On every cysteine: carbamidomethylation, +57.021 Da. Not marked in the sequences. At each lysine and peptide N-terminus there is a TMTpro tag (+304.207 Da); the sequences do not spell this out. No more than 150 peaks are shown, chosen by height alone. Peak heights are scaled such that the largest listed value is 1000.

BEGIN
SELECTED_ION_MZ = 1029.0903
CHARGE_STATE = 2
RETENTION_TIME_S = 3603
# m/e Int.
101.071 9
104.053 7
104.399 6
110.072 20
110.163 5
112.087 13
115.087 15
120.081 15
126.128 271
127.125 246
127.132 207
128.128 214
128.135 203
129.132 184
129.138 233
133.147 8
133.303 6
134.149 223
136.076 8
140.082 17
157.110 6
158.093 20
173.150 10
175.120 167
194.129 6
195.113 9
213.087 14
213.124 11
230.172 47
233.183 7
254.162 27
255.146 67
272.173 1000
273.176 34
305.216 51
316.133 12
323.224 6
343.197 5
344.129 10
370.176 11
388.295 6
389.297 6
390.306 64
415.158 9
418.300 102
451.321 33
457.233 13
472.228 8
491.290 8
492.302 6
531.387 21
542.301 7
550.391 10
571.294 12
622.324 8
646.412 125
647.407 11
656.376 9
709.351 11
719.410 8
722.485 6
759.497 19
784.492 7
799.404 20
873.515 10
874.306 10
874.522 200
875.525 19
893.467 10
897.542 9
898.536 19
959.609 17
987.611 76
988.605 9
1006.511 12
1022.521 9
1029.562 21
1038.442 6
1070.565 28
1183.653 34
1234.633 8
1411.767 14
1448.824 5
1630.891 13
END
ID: ILDIDIPMSVGVIDPR (0.99)
Calculated monoisotopic mass: 2056.1563 Da
Matched intensity: 89%
Bond coverage: 9 of 15
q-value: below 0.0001
Protein match: Alpha-globin transcription factor CP2 (Tfcp2, Q9ERA0)
Position in protein: 149-164
Taxon: Mus musculus
Precursor neutral mass: 2056.166 Da
Peak labels: 104.05: imm(M); 112.09: imm(R-17); 126.13: tag reporter; 127.13: tag reporter; 127.13: tag reporter; 128.13: tag reporter; 128.14: tag reporter; 129.13: tag reporter; 129.14: tag reporter; 133.15: tag reporter; 134.15: tag reporter; 157.11: y1-18; 158.09: y1-17; 175.12: y1; 213.09: internal-DP; 254.16: y2-18; 255.15: y2-17; 272.17: y2; 273.18: y2 13C; 305.22: tag ion; 316.13: internal-PMS; 343.20: internal-SVGV; 370.18: y3-17; 390.31: a1; 418.30: b1; 457.23: internal-LDID; 472.23: internal-PMSVG; 531.39: b2; 571.29: internal-PMSVGV; 646.41: b3; 656.38: y6; 759.50: b4; 874.52: b5; 875.53: b5 13C; 959.61: a6; 987.61: b6; 1070.57: y10; 1183.65: y11; 1411.77: y13

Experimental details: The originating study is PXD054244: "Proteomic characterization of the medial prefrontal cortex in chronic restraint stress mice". Taxon: Mus musculus. Experimental condition: material: medial prefrontal cortex. Peptides were produced with trypsin as the protease. The mass spectrometer used for acquisition was Orbitrap Fusion Lumos.